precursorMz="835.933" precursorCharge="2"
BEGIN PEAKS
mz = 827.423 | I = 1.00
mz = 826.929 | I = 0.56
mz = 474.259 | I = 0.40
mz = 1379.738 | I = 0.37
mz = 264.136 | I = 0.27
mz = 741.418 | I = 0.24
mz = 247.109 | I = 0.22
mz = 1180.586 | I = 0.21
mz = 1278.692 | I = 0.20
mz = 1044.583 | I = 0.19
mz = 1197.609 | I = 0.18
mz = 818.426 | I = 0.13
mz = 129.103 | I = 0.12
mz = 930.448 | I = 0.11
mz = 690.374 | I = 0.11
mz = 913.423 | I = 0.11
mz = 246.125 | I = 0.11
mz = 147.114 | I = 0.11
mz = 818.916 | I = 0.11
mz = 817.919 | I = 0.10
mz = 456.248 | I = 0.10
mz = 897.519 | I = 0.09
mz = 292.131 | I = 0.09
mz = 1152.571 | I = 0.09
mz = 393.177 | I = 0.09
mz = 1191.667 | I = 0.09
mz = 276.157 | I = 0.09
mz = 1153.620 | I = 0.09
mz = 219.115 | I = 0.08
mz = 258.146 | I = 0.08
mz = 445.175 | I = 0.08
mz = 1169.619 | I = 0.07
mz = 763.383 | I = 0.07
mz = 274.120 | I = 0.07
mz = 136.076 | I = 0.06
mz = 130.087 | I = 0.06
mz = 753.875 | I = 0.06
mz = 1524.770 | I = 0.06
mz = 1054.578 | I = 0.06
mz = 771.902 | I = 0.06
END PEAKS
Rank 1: QYTSFFRPGLPTEK
Reliability: near certain
Other possibilities: n/a
Molecular formula: C78H115N19O22 | Calculated monoisotopic mass: 1669.8464 Da | Cleavages seen: 10 of 13 | Residues whose order the peaks leave open: P8-L10, P11-T12
Peak labels: precursor-NH3++ 827.423; precursor-H2O++ 826.929; y4 474.259; y12 1379.738; a2 264.136; y7 741.418; b10-NH3 1180.586; y11 1278.692; y9 1044.583; b10 1197.609; y1-H2O 129.103; b7 930.448; y12++ 690.374; b7-NH3 913.423; y1 147.114; y4-H2O 456.248; y8 897.519; b2 292.131; b3 393.177; y10 1191.667; y2 276.157; y2-H2O 258.146; a10 1169.619; y13-NH3++ 763.383; b2-H2O 274.120; imm. Y 136.076; y1-NH3 130.087; b13-H2O++ 753.875; b13 1524.770; y13++ 771.902

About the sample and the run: The sample analysed here came from Homo sapiens. Proteins were digested with trypsin. Fragmentation | HCD.